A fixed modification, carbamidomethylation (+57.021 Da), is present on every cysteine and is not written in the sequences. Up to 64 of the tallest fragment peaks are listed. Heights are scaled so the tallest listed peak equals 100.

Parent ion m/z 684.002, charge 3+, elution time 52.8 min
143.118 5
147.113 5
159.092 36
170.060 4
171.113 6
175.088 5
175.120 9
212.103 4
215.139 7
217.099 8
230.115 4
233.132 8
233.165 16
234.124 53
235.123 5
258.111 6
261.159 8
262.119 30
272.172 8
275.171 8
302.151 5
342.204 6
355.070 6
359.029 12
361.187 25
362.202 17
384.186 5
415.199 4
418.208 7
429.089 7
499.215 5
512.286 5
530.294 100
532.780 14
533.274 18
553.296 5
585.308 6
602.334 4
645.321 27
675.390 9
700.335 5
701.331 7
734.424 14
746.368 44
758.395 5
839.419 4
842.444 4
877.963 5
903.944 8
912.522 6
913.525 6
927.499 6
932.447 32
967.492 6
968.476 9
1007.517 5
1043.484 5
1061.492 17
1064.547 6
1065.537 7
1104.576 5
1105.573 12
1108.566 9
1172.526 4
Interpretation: NFVGLATGTQEWTDPASGAK - 99%
Elemental formula: C90H136N24O31 | Share of listed intensity explained: 62% | Backbone bonds with an ion: 13 of 19 | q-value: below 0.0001 | Taxon: Frankia alni | Neutral mass: 2048.984 Da | Order taken from the database: L5-A6, T7-Q10, P15-A16, G18-A19
Fragment annotation:
143.118 5 int GL-CO
147.113 5 y1
159.092 36 imm(W)
170.060 4 unassigned
171.113 6 int GL
175.088 5 unassigned
175.120 9 unassigned
212.103 4 int TQ-H2O
215.139 7 unassigned
217.099 8 unassigned
230.115 4 int TQ
233.132 8 unassigned
233.165 16 unassigned
234.124 53 a2
235.123 5 unassigned
258.111 6 int QE
261.159 8 unassigned
262.119 30 b2
272.172 8 unassigned
275.171 8 y3
302.151 5 unassigned
342.204 6 unassigned
355.070 6 unassigned
359.029 12 unassigned
361.187 25 b3
362.202 17 y4
384.186 5 int PASGA
415.199 4 unassigned
418.208 7 b4
429.089 7 unassigned
499.215 5 unassigned
512.286 5 y6-H2O
530.294 100 y6
532.780 14 unassigned
533.274 18 unassigned
553.296 5 unassigned
585.308 6 b6-NH3
602.334 4 b6
645.321 27 y7
675.390 9 unassigned
700.335 5 unassigned
701.331 7 unassigned
734.424 14 unassigned
746.368 44 y8
758.395 5 unassigned
839.419 4 unassigned
842.444 4 unassigned
877.963 5 unassigned
903.944 8 unassigned
912.522 6 unassigned
913.525 6 unassigned
927.499 6 unassigned
932.447 32 y9
967.492 6 unassigned
968.476 9 y19²⁺
1007.517 5 unassigned
1043.484 5 y10-H2O
1061.492 17 y10
1064.547 6 unassigned
1065.537 7 unassigned
1104.576 5 unassigned
1105.573 12 unassigned
1108.566 9 unassigned
1172.526 4 y11-NH3

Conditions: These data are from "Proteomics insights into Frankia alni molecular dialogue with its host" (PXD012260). The sample originates from Frankia alni ACN14a. Protein cleavage by trypsin. The peptides were measured on Q Exactive.